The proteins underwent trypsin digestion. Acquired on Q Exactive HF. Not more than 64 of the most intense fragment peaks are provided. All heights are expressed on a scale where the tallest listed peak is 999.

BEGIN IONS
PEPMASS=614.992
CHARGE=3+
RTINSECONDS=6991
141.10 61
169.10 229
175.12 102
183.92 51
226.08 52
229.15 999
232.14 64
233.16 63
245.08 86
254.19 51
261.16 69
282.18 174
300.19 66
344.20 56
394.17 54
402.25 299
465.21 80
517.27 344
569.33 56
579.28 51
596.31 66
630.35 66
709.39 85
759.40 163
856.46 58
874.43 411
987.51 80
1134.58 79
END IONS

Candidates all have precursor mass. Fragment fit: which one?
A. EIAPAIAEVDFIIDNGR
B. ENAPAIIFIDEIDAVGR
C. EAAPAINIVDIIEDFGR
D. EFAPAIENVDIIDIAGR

Option B, ENAPAIIFIDEIDAVGR. The b and y ion matches total 3 for A, 12 for B, 2 for C and 2 for D.

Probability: 99%
Peak labels: 175.12 -> y1, 232.14 -> y2, 402.25 -> y4, 517.27 -> y5, 630.35 -> y6, 759.40 -> y7, 874.43 -> y8, 987.51 -> y9, 1134.58 -> y10, 596.31 -> b6, 709.39 -> b7, 856.46 -> b8, 226.08 -> b2-H2O, 394.17 -> b4-H2O, 465.21 -> b5-H2O, 579.28 -> b6-NH3, 141.10 -> int AP-CO, 169.10 -> int AP, 233.16 -> int IF-CO, 245.08 -> int DE, 261.16 -> int IF, 282.18 -> int PAI